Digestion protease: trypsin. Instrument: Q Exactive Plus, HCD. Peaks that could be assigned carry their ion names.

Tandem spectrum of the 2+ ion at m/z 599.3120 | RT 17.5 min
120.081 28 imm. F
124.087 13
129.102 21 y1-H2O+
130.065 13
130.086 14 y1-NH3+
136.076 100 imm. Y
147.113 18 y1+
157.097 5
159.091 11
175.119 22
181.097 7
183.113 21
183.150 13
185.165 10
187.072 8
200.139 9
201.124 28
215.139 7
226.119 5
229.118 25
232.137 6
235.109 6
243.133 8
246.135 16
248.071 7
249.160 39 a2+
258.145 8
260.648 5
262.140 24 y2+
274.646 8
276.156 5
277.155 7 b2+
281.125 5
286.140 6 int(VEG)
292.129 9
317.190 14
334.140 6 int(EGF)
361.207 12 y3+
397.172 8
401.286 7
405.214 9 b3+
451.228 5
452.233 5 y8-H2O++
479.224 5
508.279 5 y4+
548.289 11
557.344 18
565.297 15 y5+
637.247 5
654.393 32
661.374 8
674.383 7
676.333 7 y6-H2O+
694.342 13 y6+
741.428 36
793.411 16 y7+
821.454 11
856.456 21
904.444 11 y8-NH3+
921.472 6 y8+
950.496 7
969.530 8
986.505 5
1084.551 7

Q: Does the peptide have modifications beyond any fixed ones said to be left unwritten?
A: Nope.

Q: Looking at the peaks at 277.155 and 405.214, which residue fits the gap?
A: The spacing comes out at 128.059. That corresponds to glutamine (Q), residue mass 128.059.

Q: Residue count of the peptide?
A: The peptide has 10 residues.

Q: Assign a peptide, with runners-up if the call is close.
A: LYQVEGFVDK - firm, 99%

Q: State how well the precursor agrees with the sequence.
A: Theoretical m/z = 599.3111, thus error = +1.4 ppm.

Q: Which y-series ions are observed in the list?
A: y1, y2, y3, y4, y5, y6, y7 and y8.

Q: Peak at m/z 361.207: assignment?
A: At m/z 361.207: y3+, corresponding to the last 3 residues (VDK), charge 1+.

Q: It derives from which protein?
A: Unconventional myosin-Ib (MYO1B, O43795), residues 520 to 529.